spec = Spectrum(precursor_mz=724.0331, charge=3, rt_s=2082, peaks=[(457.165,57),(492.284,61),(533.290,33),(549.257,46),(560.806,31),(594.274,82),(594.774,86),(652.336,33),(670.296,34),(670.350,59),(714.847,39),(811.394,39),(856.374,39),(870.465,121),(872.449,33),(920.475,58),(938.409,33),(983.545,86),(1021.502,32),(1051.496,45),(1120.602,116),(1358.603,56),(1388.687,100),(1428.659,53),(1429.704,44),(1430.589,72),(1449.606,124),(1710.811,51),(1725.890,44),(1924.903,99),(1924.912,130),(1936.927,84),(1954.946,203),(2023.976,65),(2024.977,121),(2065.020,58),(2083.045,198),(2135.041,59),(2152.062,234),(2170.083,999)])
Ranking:
- SKDNSQNYIHISIHSAEVK	99%
Modified residues: none
Error: -1.8 ppm
Share of listed intensity explained: 67%
Bond coverage: 11 of 18
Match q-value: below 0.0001
From protein: Complement C3 isoform X1 (LOC106564830, A0A1S3L7F1)
Residues: 446-464
Precursor neutral mass: 2169.077 Da
Order taken from the database: S5-I9, S12-I13, S15-E17
Peak identities: 492.284 is y9^2; 533.290 is y5; 560.806 is y10^2; 594.274 is b10^2; 594.774 is b10^2 iso1; 652.336 is y6-H2O; 670.350 is y6; 870.465 is y8; 920.475 is y16^2; 983.545 is y9; 1120.602 is y10; 1725.890 is y15; 1924.912 is b17; 1936.927 is y17-H2O; 1954.946 is y17; 2023.976 is b18; 2024.977 is b18 iso1; 2065.020 is y18-H2O; 2083.045 is y18; 2170.083 is parent

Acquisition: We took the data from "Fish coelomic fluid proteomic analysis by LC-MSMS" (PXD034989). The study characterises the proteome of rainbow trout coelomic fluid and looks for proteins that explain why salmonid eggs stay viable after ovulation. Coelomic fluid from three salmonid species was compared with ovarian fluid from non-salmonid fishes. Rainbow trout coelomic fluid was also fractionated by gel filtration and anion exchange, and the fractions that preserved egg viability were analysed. Protease: trypsin. Instrument: timsTOF Pro.